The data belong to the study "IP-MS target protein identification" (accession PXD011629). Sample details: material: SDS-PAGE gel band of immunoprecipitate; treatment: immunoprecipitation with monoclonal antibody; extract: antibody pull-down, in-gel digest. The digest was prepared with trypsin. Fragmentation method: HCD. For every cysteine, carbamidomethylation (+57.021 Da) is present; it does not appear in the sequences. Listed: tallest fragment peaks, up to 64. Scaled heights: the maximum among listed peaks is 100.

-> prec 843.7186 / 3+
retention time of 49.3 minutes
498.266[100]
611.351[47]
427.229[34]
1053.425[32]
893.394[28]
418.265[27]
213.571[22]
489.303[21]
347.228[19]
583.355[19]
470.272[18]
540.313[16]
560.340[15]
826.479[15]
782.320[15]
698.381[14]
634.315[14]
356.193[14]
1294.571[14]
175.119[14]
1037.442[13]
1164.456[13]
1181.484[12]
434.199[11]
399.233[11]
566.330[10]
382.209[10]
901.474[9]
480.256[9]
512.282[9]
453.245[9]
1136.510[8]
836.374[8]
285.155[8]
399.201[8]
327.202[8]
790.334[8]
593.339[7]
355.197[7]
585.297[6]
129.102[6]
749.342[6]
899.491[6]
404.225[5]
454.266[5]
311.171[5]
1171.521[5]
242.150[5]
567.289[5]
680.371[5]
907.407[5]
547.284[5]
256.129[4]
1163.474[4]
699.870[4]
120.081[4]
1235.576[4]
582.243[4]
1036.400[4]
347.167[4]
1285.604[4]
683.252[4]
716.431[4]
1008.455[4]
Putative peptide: VMEM[Oxidation]FQPSAVVLQCGSDSLSGDR (50%) or VM[Oxidation]EMFQPSAVVLQCGSDSLSGDR (50%)
The doubt is over which residue is modified.
Neutral mass: 2528.134 Da
Peaks accounted for, taking the likeliest candidate:
- y1, 175.119
- y3, 347.167
- y4, 434.199
- y5, 547.284
- y6, 634.315
- y7, 749.342
- y8, 836.374
- y9, 893.394
- y10, 1053.425
- y11, 1181.484
- y12, 1294.571
- b6, 782.320
- b9, 1037.442
- b10, 1136.510
- b11, 1235.576
- y10-NH3, 1036.400
- y11-H2O, 1163.474
- y11-NH3, 1164.456
- y11-H2O²⁺, 582.243
- int. PSA, 256.129
- int. PSAV, 355.197
- int. PSAVV, 454.266
- Imm-F, 120.081